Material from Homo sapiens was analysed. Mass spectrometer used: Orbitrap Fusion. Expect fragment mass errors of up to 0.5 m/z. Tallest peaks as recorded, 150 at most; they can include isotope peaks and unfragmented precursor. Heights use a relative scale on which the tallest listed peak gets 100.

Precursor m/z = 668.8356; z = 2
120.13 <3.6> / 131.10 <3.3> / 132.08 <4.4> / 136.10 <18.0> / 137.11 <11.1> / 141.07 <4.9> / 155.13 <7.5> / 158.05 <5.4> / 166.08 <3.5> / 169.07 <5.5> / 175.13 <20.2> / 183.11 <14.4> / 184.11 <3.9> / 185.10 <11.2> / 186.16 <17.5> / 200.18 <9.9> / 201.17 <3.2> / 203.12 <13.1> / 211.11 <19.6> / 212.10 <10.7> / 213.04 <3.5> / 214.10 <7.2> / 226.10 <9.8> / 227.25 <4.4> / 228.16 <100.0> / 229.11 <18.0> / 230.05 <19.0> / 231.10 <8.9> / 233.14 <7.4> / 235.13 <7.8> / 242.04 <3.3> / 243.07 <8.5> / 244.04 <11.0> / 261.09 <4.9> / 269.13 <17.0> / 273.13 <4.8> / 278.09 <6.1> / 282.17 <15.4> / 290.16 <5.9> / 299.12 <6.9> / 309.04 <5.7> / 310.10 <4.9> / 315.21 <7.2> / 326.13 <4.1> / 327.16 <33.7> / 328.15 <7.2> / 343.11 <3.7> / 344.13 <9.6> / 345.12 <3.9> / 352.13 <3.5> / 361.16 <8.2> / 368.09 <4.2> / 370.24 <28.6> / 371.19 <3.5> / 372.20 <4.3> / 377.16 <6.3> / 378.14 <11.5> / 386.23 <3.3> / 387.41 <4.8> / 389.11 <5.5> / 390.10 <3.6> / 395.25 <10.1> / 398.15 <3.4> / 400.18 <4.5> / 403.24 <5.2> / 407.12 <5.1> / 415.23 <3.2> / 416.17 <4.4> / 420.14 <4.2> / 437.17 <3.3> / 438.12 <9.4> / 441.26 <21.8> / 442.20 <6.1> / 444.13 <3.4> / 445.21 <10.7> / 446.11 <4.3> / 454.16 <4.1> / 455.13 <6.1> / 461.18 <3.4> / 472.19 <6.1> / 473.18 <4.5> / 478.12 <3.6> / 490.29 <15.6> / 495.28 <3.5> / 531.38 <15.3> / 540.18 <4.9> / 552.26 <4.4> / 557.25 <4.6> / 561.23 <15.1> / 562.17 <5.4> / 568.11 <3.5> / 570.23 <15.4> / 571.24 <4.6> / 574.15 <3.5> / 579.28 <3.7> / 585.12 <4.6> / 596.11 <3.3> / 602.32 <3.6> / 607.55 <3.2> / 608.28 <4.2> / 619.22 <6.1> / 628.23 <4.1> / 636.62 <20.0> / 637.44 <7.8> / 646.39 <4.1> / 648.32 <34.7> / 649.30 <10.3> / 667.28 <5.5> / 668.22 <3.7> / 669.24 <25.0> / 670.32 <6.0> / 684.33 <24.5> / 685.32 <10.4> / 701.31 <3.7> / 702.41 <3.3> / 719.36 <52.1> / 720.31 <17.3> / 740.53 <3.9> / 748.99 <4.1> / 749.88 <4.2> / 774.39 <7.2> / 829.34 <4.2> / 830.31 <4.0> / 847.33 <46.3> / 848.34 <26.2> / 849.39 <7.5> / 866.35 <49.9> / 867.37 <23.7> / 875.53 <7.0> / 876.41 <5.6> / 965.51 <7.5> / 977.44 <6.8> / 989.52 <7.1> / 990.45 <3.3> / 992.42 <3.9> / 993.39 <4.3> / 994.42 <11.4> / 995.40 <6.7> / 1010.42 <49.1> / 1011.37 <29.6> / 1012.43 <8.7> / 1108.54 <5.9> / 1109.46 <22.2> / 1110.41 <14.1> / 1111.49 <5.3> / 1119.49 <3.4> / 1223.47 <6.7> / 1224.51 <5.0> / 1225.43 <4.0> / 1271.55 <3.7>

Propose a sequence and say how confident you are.
INVYYNEATGGK(+8)
Match confidence: 99%

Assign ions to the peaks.
228.16  b2
1010.42  y9
847.33  y8
327.16  b3
1011.37  y9 iso1
370.24  y4
848.34  y8 iso1
684.33  y7
1109.46  y10
441.26  y5
211.11  b2-NH3
136.10  immonium Y
269.13  y3
490.29  b4
570.23  y6
1110.41  y10 iso1
212.10  y2
685.32  y7 iso1
200.18  a2
155.13  y1
299.12  a3
1223.47  y11
472.19  b4-H2O
442.20  y5 iso1
1108.54  b10-NH3
1224.51  y11 iso1
571.24  y6 iso1
552.26  y6-H2O
993.39  y9-NH3
829.34  y8-H2O
992.42  y9-H2O
371.19  y4 iso1

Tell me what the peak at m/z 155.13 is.
You are looking at y1 at m/z 155.13, which corresponds to the last residue (K), charge 1+.

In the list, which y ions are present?
y1, y2, y3, y4, y5, y6, y7, y8, y9, y10 and y11.

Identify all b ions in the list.
b2, b3 and b4.

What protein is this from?
Tubulin beta-4B chain (TUBB4B, P68371), residues 47 to 58.